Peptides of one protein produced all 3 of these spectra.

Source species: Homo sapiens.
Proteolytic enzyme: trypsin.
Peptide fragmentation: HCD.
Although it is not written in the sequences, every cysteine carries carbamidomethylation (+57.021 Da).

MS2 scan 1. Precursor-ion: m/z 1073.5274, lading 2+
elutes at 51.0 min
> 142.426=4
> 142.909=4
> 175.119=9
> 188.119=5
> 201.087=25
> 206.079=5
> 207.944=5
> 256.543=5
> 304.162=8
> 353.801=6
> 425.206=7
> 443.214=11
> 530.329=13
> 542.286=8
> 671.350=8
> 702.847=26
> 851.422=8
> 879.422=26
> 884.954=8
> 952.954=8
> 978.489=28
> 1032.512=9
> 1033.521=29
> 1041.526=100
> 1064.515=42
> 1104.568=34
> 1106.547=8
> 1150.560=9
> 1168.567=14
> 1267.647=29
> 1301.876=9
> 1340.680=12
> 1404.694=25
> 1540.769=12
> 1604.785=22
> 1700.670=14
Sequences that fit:
1. ELAEVAEHVQYM[Oxidation]AELIER (0.99)
Assignments: y1+ at 175.119; internal-AE at 201.087; y2+ at 304.162; b4-H2O+ at 425.206; b4+ at 443.214; y4+ at 530.329; b5+ at 542.286; y11++ at 702.847; a8+ at 851.422; b8+ at 879.422; b9+ at 978.489; prec-CH4SO++ at 1041.526; prec-H2O++ at 1064.515; y9-CH4SO+ at 1104.568; b10+ at 1106.547; y9-H2O+ at 1150.560; y9+ at 1168.567; y10+ at 1267.647; y11+ at 1404.694; y13-CH4SO+ at 1540.769; y13+ at 1604.785

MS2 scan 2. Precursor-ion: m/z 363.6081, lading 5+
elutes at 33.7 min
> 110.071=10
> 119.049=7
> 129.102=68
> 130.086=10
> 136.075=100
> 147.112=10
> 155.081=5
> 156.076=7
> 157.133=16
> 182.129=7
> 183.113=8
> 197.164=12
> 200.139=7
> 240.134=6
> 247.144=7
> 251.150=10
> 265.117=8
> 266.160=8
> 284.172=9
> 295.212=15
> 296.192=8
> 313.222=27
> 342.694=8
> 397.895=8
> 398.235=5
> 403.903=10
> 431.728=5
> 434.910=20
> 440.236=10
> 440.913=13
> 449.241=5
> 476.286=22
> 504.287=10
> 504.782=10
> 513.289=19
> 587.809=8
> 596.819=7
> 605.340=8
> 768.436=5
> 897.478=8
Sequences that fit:
1. KALYEALKENEKLHK (0.99)
Assignments: imm H at 110.071; y1-H2O+ at 129.102; y1-NH3+ at 130.086; imm Y at 136.075; y1+ at 147.112; b2-H2O+ at 182.129; b2-NH3+ at 183.113; b2+ at 200.139; internal-LH at 251.150; y2-H2O+ at 266.160; y2+ at 284.172; b3-H2O+ at 295.212; b3+ at 313.222; y10+++ at 403.903; y7-H2O++ at 440.236; y7++ at 449.241; b4+ at 476.286; y8-H2O++ at 504.287; y8-NH3++ at 504.782; y8++ at 513.289; prec+++ at 605.340; y6+ at 768.436; y7+ at 897.478

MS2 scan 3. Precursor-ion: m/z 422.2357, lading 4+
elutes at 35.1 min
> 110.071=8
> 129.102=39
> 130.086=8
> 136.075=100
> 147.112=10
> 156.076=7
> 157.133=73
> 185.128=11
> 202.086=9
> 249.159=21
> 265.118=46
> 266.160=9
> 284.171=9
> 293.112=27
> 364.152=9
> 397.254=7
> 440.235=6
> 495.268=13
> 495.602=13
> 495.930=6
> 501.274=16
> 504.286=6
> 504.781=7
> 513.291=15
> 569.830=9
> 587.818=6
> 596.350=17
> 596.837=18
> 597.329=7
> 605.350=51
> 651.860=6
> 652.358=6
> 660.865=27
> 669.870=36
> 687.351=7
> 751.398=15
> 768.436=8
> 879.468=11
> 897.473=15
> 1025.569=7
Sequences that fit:
1. ALYEALKENEKLHK (0.99)
Assignments: imm H at 110.071; y1-H2O+ at 129.102; y1-NH3+ at 130.086; imm Y at 136.075; y1+ at 147.112; a2+ at 157.133; b2+ at 185.128; internal-YE-CO at 265.118; y2-H2O+ at 266.160; y2+ at 284.171; internal-YE at 293.112; internal-YEA at 364.152; y3+ at 397.254; y7-H2O++ at 440.235; y12+++ at 501.274; y8-H2O++ at 504.286; y8-NH3++ at 504.781; y8++ at 513.291; y9++ at 569.830; y10-H2O++ at 596.350; y10-NH3++ at 596.837; y10++ at 605.350; y11-H2O++ at 660.865; y11++ at 669.870; y12++ at 751.398; y6+ at 768.436; y7-H2O+ at 879.468; y7+ at 897.473; y8+ at 1025.569

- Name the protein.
  Geminin (GMNN, O75496).

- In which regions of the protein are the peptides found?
  KALYEALKENEKLHK (108-122), ALYEALKENEKLHK (109-122), ELAEVAEHVQYMAELIER (140-157).

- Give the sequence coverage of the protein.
  covered=33; length=209 residues; coverage=16%